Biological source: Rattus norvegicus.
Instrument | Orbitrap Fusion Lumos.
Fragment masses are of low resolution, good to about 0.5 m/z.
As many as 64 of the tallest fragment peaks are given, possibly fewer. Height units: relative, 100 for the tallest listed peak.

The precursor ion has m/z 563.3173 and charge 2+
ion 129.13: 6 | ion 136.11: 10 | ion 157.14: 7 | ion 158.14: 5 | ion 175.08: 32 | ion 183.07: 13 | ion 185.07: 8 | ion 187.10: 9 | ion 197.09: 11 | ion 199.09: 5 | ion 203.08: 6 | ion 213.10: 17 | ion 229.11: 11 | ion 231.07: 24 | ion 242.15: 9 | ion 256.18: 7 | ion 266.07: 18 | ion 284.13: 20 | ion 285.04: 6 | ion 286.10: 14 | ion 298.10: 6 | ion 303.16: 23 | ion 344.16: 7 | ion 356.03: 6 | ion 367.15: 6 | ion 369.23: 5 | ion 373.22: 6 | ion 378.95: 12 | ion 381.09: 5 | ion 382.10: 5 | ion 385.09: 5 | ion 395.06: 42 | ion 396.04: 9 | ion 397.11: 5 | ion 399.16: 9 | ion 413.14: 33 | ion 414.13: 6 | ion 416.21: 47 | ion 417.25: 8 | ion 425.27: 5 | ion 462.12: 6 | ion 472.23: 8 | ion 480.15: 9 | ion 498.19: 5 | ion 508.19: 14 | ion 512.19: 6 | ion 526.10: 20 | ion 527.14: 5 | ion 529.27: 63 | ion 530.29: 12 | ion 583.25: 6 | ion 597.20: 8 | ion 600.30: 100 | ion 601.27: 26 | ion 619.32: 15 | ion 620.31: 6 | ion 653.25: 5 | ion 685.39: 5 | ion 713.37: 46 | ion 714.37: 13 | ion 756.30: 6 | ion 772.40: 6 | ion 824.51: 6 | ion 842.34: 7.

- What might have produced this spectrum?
  [Ammonia-loss]-QATELALLQR (99%)

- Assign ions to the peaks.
  175.08 → y1 +R
303.16 → y2 +Q
416.21 → y3 +L
529.27 → y4 +L
600.30 → y5 +A
713.37 → y6 +L
472.23 → y8++ +TE
183.07 → b2 +[Ammonia-loss]-QA
284.13 → b3 +T
413.14 → b4 +E
526.10 → b5 +L
597.20 → b6 +A
157.14 → y1-H2O
286.10 → y2-NH3
399.16 → y3-NH3
512.19 → y4-NH3
583.25 → y5-NH3
824.51 → y7-H2O
266.07 → b3-H2O
395.06 → b4-H2O
508.19 → b5-H2O
256.18 → a3
385.09 → a4
498.19 → a5
414.13 → b4 13C
417.25 → y3 13C
527.14 → b5 13C
530.29 → y4 13C
601.27 → y5 13C
714.37 → y6 13C

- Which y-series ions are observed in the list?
  y1, y2, y3, y4, y5, y6 and y8.

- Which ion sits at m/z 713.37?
  That peak, m/z 713.37, is y6: the last 6 residues (LALLQR), charge 1+.